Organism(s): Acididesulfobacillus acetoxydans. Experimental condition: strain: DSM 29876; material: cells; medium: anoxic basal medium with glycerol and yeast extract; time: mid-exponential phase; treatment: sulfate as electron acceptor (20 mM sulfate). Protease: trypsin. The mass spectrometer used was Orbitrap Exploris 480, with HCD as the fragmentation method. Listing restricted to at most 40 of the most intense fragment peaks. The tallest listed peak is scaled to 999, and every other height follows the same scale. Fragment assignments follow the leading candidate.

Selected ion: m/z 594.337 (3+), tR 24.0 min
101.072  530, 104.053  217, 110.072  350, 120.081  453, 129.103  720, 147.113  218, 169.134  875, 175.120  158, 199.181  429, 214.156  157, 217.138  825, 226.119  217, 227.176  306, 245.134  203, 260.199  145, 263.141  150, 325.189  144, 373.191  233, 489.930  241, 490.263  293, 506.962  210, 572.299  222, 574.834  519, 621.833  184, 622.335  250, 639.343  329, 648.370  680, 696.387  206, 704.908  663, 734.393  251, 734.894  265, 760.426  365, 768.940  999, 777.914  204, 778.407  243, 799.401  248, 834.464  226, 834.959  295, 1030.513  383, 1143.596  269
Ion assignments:
768.940 → y13++
217.138 → a2
129.103 → y1-H2O
648.370 → y11++
704.908 → y12++
101.072 → immonium Q
574.834 → y10++
120.081 → immonium F
760.426 → y13-NH3++
110.072 → immonium H
834.959 → y14++ 13C
373.191 → b3
834.464 → y14++
147.113 → y1
226.119 → internal PQ
104.053 → immonium M
696.387 → y12-NH3++
245.134 → b2
260.199 → y2
Hits:
* LMQIFPQRAVEHAIK (very strong, 99%)
PTMs: none | Explained intensity: 58% | Bond coverage: 7 of 14 | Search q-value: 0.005 | From protein: Large ribosomal subunit protein uL13 (rplM, A0A8S0XVB5) | Protein positions: 92-106 | Observed mass: 1779.989 Da | Order not fixed by the main ion series: P6-A13